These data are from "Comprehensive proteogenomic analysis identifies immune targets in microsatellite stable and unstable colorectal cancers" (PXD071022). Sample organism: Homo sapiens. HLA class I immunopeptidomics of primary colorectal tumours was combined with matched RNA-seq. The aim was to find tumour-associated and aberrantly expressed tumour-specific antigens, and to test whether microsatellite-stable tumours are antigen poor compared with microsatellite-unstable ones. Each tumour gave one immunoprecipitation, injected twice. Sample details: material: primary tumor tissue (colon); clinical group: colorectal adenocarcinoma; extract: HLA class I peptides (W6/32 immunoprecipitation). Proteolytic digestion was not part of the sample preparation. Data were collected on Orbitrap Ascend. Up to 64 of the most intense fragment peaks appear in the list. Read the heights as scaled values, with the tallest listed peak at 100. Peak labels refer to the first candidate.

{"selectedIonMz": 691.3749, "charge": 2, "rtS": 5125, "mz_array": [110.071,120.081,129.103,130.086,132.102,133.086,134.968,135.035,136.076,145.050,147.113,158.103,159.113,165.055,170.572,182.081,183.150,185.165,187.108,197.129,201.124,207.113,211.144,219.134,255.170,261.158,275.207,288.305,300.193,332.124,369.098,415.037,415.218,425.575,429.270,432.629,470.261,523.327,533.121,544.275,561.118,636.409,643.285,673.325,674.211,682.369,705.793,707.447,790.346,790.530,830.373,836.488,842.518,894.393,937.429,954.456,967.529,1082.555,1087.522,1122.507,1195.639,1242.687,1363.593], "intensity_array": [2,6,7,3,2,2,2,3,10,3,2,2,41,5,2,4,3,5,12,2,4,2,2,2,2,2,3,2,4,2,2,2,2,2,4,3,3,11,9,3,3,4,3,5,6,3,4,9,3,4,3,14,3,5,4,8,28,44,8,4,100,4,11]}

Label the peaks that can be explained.
120.081 immonium F, 129.103 y1-H2O, 130.086 y1-NH3, 147.113 y1, 159.113 a2, 187.108 b2, 275.207 y2, 300.193 b3, 415.218 b4, 523.327 y4, 636.409 y5, 682.369 precursor-H2O^2, 707.447 y6, 836.488 y7, 967.529 y8, 1082.555 y9, 1195.639 y10

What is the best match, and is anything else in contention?
SVLDMEAITFKK (99%)

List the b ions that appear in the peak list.
b2, b3 and b4.